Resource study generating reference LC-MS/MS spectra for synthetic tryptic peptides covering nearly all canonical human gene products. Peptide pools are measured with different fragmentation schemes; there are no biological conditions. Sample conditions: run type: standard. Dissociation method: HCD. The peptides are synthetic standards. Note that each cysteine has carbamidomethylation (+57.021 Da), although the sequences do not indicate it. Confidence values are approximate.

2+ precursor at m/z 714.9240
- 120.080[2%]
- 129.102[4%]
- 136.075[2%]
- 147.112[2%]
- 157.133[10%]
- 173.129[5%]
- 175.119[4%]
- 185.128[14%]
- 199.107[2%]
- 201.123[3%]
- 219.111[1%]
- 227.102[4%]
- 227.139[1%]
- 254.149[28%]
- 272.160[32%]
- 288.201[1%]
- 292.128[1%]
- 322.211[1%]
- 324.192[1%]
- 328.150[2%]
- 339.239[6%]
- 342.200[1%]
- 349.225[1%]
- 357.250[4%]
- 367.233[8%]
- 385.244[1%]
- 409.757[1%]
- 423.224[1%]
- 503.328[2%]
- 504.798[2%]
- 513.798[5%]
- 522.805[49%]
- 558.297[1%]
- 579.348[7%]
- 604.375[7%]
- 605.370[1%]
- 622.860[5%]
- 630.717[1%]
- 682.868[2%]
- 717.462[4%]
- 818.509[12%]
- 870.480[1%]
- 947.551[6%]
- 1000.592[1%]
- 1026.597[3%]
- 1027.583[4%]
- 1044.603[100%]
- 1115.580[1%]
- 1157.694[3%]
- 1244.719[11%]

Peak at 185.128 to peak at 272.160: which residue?
The spacing of 87.032 matches serine (S), whose residue mass is 87.032.

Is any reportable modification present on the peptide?
No, there is none to report.

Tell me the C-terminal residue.
Arginine [R].

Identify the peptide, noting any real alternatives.
1. ALSLPETLTSKIR (near certain)

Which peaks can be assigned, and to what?
175.119  y1 +R
288.201  y2 +I
503.328  y4 +SK
604.375  y5 +T
717.462  y6 +L
818.509  y7 +T
409.757  y7^2
947.551  y8 +E
1044.603  y9 +P
522.805  y9^2
1157.694  y10 +L
579.348  y10^2
1244.719  y11 +S
622.860  y11^2
185.128  b2 +AL
272.160  b3 +S
385.244  b4 +L
1026.597  y9-18
1027.583  y9-17
513.798  y9-18^2
254.149  b3-18
367.233  b4-18
157.133  a2
357.250  a4
173.129  internal LS-28
199.107  internal PE-28
201.123  internal LS
227.102  internal PE
328.150  internal PET

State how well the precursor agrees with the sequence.
Computed m/z 714.9247, giving -0.9 ppm error.

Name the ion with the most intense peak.
m/z: 1044.603 | Ion: y9 | Description: the last 9 residues (PETLTSKIR), charge 1+

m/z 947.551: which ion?
m/z 947.551 is identified as y8, representing the last 8 residues (ETLTSKIR), charge 1+.

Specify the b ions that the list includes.
b2, b3 and b4.